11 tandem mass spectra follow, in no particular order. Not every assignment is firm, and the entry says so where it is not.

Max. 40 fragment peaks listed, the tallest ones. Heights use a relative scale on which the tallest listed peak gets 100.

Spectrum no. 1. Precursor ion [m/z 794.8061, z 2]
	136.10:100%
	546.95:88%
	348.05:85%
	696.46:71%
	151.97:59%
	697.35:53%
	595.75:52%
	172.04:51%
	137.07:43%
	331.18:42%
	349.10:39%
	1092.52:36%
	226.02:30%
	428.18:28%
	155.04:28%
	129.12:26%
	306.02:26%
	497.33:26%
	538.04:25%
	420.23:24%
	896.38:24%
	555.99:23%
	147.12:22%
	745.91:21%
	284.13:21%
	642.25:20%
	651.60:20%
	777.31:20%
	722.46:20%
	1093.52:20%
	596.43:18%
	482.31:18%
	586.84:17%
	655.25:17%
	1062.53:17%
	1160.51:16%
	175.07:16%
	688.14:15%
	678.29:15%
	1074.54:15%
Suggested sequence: unidentified

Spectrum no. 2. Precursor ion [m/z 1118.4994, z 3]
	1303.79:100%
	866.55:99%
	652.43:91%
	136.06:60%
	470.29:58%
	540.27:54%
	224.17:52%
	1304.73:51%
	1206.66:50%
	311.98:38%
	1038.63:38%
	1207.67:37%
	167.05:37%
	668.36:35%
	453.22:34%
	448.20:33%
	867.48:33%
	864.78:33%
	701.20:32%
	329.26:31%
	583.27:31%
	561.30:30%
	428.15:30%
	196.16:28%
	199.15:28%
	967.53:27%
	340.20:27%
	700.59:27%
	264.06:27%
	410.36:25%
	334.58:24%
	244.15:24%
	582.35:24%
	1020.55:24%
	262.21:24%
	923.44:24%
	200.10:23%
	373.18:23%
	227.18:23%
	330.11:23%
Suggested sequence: unknown

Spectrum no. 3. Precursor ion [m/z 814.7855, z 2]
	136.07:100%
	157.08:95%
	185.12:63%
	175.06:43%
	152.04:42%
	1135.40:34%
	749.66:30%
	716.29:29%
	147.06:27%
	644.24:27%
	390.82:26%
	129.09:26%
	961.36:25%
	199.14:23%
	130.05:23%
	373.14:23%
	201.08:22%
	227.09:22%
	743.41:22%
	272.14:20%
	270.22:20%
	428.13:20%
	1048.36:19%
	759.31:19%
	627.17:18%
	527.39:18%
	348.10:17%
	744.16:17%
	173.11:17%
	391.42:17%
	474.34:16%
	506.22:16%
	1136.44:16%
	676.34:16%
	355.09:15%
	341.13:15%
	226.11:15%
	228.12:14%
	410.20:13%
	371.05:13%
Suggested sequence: no reliable match

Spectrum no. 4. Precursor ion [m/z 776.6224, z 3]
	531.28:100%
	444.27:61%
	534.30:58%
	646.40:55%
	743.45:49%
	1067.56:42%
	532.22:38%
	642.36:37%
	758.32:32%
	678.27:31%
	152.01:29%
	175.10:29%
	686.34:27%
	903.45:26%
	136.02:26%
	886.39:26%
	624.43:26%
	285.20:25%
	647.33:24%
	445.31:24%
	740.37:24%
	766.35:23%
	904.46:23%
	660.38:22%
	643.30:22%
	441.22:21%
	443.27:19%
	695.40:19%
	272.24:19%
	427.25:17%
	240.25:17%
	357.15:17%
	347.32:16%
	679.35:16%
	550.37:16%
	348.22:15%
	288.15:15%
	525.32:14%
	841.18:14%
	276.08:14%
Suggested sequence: unidentified

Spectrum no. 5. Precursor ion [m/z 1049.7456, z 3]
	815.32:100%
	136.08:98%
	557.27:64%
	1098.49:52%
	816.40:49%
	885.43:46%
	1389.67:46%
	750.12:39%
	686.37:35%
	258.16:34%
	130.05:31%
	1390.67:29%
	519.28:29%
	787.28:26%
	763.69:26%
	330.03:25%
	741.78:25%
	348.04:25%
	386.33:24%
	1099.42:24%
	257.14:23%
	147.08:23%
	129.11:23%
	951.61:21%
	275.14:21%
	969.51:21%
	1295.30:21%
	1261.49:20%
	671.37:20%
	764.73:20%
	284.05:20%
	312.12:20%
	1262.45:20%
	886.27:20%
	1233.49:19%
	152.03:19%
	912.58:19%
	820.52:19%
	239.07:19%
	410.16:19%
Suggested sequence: RGGGGGDEEPGEYQHIQTES(ph)PES(ph)ADEQK [90%]; alternatively RGGGGGDEEPGEYQHIQT(ph)ESPES(ph)ADEQK [10%]
Stretches of unproven order: R1-D7, P10-G11, Q17-A24, D25-E26
Peak assignments for the leading candidate: 129.11: a1 or y1-H2O, 136.08: immonium Y, 147.08: y1, 257.14: y2-H2O, 258.16: y2-NH3, 275.14: y2, 386.33: y3-H2O, 519.28: y4, 557.27: b7, 686.37: b8, 763.69: b15 2+, 787.28: a9, 815.32: b9, 816.40: b9 isotope, 820.52: b16 2+, 885.43: y8-H3PO4, 969.51: b11, 1098.49: b12, 1099.42: b12 isotope, 1233.49: a13, 1261.49: b13, 1389.67: b14, 1390.67: b14 isotope

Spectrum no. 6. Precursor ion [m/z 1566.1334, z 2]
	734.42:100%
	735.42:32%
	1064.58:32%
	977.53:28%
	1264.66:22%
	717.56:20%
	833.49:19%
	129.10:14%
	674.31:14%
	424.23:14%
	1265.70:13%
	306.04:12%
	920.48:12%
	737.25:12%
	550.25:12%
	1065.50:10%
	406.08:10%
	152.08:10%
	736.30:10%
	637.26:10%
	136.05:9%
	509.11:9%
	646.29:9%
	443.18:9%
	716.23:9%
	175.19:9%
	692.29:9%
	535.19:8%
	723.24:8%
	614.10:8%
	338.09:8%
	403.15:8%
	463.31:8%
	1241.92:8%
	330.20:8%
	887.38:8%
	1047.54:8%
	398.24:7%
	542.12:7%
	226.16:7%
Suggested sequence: not identified

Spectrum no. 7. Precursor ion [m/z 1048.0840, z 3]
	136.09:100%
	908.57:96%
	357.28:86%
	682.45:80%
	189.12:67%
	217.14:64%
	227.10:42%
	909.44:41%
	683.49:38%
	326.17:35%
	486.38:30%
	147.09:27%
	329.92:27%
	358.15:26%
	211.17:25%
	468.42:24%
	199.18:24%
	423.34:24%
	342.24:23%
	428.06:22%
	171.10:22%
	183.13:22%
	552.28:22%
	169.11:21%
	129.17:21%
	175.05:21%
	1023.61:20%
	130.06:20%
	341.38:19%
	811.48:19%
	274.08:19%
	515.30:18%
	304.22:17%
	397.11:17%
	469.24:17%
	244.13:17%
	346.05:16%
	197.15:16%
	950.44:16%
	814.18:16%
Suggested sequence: none found

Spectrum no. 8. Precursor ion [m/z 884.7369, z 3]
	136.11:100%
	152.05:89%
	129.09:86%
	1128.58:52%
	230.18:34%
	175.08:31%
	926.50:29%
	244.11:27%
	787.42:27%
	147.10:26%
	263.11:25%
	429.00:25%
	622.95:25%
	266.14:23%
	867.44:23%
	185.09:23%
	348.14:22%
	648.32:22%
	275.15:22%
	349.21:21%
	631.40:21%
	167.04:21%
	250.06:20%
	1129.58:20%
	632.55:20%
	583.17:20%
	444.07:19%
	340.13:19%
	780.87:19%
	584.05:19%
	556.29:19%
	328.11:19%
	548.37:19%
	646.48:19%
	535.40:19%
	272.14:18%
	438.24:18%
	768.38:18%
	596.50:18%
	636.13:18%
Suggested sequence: unassigned

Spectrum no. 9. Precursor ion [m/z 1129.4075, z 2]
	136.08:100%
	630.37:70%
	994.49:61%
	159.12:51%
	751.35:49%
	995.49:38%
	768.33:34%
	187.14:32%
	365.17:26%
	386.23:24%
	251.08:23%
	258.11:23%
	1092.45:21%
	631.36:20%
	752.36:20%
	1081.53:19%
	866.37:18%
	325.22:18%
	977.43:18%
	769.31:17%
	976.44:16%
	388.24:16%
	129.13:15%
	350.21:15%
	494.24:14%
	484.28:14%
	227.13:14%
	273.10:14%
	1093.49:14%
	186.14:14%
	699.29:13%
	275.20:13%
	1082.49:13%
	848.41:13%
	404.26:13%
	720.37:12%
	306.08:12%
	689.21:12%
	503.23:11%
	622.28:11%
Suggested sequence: SVYSGQDDES(ph)PESS(ph)PEEQK [55%]; alternatively SVYSGQDDESPES(ph)S(ph)PEEQK [25%]; alternatively SVYSGQDDES(ph)PES(ph)SPEEQK [5%]
Peak assignments for the leading candidate: 129.13: y1-H2O, 136.08: immonium Y, 159.12: a2, 187.14: b2, 258.11: y2-NH3, 275.20: y2, 350.21: b3, 386.23: y3-H2O, 404.26: y3, 494.24: b5, 622.28: b6, 630.37: y5, 631.36: y5 isotope, 699.29: y6-H3PO4, 720.37: b7-NH3, 866.37: y7-H2O, 1092.45: y9-H2O, 1093.49: y9-H2O isotope

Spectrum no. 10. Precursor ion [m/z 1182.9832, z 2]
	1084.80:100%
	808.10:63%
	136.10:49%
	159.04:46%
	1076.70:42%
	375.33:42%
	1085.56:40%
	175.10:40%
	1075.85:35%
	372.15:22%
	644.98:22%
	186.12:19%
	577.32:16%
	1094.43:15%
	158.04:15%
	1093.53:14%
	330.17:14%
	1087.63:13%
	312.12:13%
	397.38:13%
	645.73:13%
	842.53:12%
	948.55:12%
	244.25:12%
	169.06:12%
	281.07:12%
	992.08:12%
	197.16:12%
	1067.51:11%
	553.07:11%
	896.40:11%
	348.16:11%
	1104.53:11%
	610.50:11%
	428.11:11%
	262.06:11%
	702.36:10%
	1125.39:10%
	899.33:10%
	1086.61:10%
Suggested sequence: no peptide assigned

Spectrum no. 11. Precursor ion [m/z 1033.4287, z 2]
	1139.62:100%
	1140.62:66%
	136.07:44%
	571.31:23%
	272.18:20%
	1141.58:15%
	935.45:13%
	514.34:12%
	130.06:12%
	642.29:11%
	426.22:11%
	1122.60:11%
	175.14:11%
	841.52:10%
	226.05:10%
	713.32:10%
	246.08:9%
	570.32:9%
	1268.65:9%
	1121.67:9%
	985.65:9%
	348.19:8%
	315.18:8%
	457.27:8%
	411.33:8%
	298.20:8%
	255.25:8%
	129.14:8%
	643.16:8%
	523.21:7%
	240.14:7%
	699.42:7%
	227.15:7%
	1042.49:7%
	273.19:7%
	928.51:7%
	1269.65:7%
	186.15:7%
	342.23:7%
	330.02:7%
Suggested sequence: S(ph)WGSGGGQEPGGSQAAGGGQPR at M+1 [65%]; alternatively SWGS(ph)GGGQEPGGSQAAGGGQPR at M+1 [30%]
Peak assignments for the leading candidate: 175.14: y1, 255.25: y2-NH3, 272.18: y2, 411.33: b3, 457.27: y4, 514.34: y5, 570.32: y13 2+, 571.31: y6 or b7-H3PO4, 642.29: y7, 699.42: b8-H3PO4, 713.32: y8, 841.52: y9, 928.51: y10, 985.65: y11, 1042.49: y12, 1121.67: y13-H2O, 1122.60: y13-NH3, 1139.62: y13, 1140.62: y13 isotope, 1268.65: y14, 1269.65: y14 isotope

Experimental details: Organism: Mus musculus. Spectra were acquired on Orbitrap Fusion Lumos. Expect fragment mass errors of up to 0.5 m/z.